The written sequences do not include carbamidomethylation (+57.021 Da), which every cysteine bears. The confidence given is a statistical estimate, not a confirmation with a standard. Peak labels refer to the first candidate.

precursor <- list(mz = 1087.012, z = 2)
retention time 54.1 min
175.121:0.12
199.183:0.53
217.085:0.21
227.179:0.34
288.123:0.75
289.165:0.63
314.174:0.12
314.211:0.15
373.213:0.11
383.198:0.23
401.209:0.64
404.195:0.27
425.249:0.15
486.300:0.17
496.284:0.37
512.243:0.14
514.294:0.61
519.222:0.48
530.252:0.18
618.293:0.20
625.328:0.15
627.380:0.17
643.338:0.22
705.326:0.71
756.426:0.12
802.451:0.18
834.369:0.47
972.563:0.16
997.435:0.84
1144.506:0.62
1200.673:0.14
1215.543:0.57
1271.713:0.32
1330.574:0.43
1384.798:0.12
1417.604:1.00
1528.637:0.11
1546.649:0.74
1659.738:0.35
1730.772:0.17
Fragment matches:
| m/z | ion |
|---|---|
| 175.121 | y1 +R |
| 289.165 | y2 +N |
| 404.195 | y3 +D |
| 519.222 | y4 +D |
| 618.293 | y5 +V |
| 705.326 | y6 +S |
| 834.369 | y7 +E |
| 997.435 | y8 +Y |
| 1144.506 | y9 +F |
| 1215.543 | y10 +A |
| 1330.574 | y11 +D |
| 1417.604 | y12 +S |
| 1546.649 | y13 +E |
| 1659.738 | y14 +L |
| 1730.772 | y15 +A |
| 227.179 | b2 +LI |
| 314.211 | b3 +S |
| 514.294 | b5 +EA |
| 627.380 | b6 +L |
| 756.426 | b7 +E |
| 1528.637 | y13-H2O |
| 425.249 | b4-H2O |
| 496.284 | b5-H2O |
| 199.183 | a2 |
| 486.300 | a5 |
| 217.085 | int SE |
| 288.123 | int SEA |
| 314.174 | int EAL |
| 401.209 | int ISEA |
Peptide candidates:
#1 LISEALESDAFYESVDDNR, 99%
Chemical formula: C93H141N23O37
Theoretical neutral mass: 2171.9859 Da
Explained intensity: 86%
Bond coverage: 17 of 18
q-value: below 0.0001
Measured neutral mass: 2172.009 Da

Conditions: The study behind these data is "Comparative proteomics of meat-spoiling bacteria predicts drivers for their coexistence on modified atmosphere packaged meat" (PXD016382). Digested with trypsin. Fragmentation was carried out by HCD, with Q Exactive HF-X as the instrument.